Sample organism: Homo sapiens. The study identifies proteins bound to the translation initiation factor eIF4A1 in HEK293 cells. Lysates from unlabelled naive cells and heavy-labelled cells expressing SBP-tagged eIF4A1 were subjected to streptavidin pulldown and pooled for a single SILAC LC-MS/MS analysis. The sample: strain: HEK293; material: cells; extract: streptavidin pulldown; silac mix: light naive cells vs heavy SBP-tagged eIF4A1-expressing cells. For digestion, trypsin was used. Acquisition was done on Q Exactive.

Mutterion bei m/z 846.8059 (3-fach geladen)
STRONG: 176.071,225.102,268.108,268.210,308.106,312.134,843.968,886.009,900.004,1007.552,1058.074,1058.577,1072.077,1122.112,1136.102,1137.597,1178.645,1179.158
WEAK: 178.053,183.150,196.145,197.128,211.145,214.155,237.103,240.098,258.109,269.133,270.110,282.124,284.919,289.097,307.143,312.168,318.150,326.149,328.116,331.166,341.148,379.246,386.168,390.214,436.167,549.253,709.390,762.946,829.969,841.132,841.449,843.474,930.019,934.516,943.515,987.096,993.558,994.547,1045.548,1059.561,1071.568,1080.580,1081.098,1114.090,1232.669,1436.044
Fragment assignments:
| m/z | ion |
|---|---|
| 268.210 | y2 +IK[+8.0142] |
| 762.946 | y13²⁺ |
| 308.106 | b2 +FC[+57.0215] |
| 436.167 | b3 +Q |
| 549.253 | b4 +L |
| 843.474 | b13²⁺ |
| 900.004 | b14²⁺ +L |
| 943.515 | b15²⁺ +S |
| 1007.552 | b16²⁺ +Q |
| 1072.077 | b17²⁺ +E |
| 1136.102 | b18²⁺ +Q |
| 379.246 | y3-NH3 |
| 930.019 | y15-H2O²⁺ |
| 934.516 | b15-H2O²⁺ |
| 841.132 | precursor-NH3³⁺ |
| 386.168 | internal-QEQ |
Assignment: FC[+57.0215]QLLWR[+10.0083]PR[+10.0083]PPTLLSQEQIK[+8.0142] [secure, 99%]
Explained intensity: 29%; Backbone bonds with an ion: 10 of 19; Protein: Eukaryotic translation initiation factor 3 subunit B (EIF3B, P55884); Location: 699-718; Species: Homo sapiens; Precursor neutral mass: 2537.396 Da; Residues the ladder does not order: F1-C2, L5-R7, P8-L13, I19-K20